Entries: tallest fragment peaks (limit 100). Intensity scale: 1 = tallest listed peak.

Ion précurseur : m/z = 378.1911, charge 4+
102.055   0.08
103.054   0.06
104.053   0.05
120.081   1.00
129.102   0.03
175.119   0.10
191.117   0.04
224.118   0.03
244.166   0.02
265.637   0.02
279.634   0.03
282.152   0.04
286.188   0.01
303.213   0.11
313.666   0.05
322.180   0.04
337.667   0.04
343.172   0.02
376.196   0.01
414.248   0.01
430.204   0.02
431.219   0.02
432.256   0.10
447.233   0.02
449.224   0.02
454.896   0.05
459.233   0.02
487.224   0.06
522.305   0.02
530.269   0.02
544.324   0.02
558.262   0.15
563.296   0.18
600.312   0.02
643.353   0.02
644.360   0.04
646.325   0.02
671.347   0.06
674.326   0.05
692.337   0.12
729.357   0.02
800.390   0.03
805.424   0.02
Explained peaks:
175.119 y1
303.213 y2
432.256 y3
563.296 y4
282.152 y4^2
692.337 y5
805.424 y6
646.325 y10^2
431.219 y10^3
454.896 y11^3
286.188 y2-17
414.248 y3-18
674.326 y5-18
337.667 y5-18^2
191.117 a2
343.172 int ADR
430.204 int ADRS
487.224 int DRSQ
102.055 immonium E
104.053 immonium M
120.081 immonium F
Candidates: {"FADRSQLEMEKR": 0.99}
Mods: none
Molecular formula: C63H104N20O21S
Calculated monoisotopic mass: 1508.7406 Da
Bonds covered: 8 of 11
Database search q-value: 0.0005
Protein's organism: Mus musculus
Measured neutral mass: 1508.735 Da
Order taken from the database: D3-Q6

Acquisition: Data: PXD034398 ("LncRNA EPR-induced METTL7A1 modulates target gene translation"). The sample derives from Mus musculus. The study examines how the lncRNA EPR induces Mettl7a1 in mouse mammary gland cells and what METTL7A1 does in the cytoplasm. Mass spectrometry identified proteins co-purifying with FLAG-tagged METTL7A1 in NMuMG cells compared with mock cells, pointing to translation initiation factors and RNA-binding proteins. Peptides were generated by digestion with trypsin. The spectra were recorded on Q Exactive.